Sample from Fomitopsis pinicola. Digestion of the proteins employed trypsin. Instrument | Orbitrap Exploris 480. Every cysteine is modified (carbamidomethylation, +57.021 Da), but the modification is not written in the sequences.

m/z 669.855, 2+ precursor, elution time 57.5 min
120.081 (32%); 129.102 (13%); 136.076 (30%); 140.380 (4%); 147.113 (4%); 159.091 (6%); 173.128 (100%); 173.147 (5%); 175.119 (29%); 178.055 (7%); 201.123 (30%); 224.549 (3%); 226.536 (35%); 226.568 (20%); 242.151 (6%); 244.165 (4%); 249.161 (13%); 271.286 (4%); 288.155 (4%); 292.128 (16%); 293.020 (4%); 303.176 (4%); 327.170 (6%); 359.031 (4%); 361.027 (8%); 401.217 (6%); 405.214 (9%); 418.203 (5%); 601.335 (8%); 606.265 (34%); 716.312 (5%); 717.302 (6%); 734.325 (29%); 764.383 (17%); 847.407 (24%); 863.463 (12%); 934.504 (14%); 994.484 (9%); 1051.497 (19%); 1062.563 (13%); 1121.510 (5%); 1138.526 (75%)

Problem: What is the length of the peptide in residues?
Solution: 11 residues long.

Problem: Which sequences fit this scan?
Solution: YLQAVYSLPER (prob. 0.99)

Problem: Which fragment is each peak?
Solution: y1 175.12, y3 401.22, y5 601.34, y7 863.46, y8 934.50, y9 1062.56, b3 405.21, a2 249.16, Y immonium 136.08
Likely interfering peptide: TVSGFLQGMQDR, 2+, precursor 669.83. Ions: b2 201.12, b3 288.16, y3 418.20, y5 606.27, y6 734.33, y7 847.41, y8 994.48, y9 1051.50